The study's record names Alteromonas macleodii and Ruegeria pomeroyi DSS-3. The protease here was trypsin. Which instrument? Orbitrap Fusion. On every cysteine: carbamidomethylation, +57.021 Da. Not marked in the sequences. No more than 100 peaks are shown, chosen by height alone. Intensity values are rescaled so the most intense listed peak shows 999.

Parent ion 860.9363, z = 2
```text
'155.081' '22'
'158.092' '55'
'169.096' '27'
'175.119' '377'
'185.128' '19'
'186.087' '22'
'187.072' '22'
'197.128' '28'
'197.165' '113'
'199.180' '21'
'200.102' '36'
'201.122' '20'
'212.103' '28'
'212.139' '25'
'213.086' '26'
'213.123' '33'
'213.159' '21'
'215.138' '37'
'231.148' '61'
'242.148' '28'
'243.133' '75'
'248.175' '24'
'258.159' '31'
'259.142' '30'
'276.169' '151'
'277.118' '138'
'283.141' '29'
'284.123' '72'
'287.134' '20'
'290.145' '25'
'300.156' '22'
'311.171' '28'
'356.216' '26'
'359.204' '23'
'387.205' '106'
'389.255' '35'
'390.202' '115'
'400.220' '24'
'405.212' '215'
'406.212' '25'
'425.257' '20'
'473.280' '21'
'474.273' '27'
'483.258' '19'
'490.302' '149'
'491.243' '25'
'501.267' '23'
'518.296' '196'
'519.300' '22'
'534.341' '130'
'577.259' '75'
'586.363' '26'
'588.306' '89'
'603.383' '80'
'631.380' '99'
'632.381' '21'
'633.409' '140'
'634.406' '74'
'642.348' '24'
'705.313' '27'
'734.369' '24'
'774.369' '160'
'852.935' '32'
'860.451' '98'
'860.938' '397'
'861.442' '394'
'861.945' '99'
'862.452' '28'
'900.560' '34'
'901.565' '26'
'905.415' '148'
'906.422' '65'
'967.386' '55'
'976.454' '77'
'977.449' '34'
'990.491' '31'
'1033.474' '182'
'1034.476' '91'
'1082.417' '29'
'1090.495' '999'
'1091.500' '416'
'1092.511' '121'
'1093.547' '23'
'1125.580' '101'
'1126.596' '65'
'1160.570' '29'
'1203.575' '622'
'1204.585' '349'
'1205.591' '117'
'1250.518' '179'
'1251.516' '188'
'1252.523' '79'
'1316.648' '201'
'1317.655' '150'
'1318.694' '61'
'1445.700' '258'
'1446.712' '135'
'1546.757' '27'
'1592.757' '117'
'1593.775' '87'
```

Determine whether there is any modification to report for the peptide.
No.

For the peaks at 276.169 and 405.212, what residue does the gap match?
The match is glutamate (E): gap 129.043, residue mass 129.043.

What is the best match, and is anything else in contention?
KFEILGGAMGENALDR
Confidence: 99%
Other possibilities: n/a

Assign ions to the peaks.
158.092  y1-NH3
175.119  y1
185.128  internal AL
186.087  internal NA
187.072  internal GE
215.138  internal EI-CO
243.133  internal EI
248.175  a2
258.159  b2-H2O
259.142  b2-NH3
276.169  b2
277.118  internal FE
290.145  y2
300.156  internal ALD
356.216  internal EIL
387.205  b3-H2O
390.202  internal FEI
400.220  b8-NH3^2
405.212  b3
406.212  b3 iso1
474.273  y4
490.302  a4
501.267  b4-NH3
518.296  b4
519.300  b4 iso1
588.306  y5
603.383  a5
631.380  b5
632.381  b5 iso1
774.369  y7
860.938  p^2
861.442  p^2 iso1
861.945  p^2 iso2
862.452  p^2 iso3
905.415  y8
906.422  y8 iso1
976.454  y9
977.449  y9 iso1
1033.474  y10
1034.476  y10 iso1
1090.495  y11
1091.500  y11 iso1
1092.511  y11 iso2
1203.575  y12
1204.585  y12 iso1
1205.591  y12 iso2
1316.648  y13
1317.655  y13 iso1
1445.700  y14
1446.712  y14 iso1
1546.757  b15
1592.757  y15
1593.775  y15 iso1
Likely interfering peptide: VLLHAVPGLAQTEPADMMQGDETR (3+), giving b2 213.159, b5 534.341, y5 577.259, b6 633.409, y6 705.313, b9 900.560, y9 1082.417, y11 1250.518